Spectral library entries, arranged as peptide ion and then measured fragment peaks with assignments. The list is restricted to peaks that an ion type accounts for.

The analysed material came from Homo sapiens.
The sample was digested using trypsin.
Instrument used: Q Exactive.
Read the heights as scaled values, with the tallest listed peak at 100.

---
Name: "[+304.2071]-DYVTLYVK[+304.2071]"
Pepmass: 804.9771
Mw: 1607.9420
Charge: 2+
Mz: [305.213, 420.240, 451.317, 550.386, 583.303, 682.372, 713.448, 783.415, 826.531, 896.500, 927.583, 1059.564]
abundance: [20, 64, 93, 45, 39, 50, 34, 32, 27, 100, 77, 67]
ion: ["intact tag", "b1", "y1", "y2", "b2", "b3", "y3", "b4", "y4", "b5", "y5", "b6"]
How sure: 0.99

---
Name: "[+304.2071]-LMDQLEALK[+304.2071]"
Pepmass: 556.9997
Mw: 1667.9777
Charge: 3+
Mz: [418.297, 451.319, 549.338, 564.398, 635.441, 664.364, 792.424, 905.507]
abundance: [11, 57, 15, 23, 22, 15, 100, 13]
ion: ["b1", "y1", "b2", "y2", "y3", "b3", "b4", "b5"]
How sure: 0.99

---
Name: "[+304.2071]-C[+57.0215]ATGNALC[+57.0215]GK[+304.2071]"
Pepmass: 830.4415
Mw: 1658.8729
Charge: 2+
Mz: [305.213, 437.252, 451.317, 465.243, 508.336, 668.370, 781.454, 808.394, 879.427]
abundance: [42, 22, 37, 57, 37, 58, 42, 57, 100]
ion: ["intact tag", "a1", "y1", "b1", "y2", "y3", "y4", "b5", "b6"]
How sure: 0.99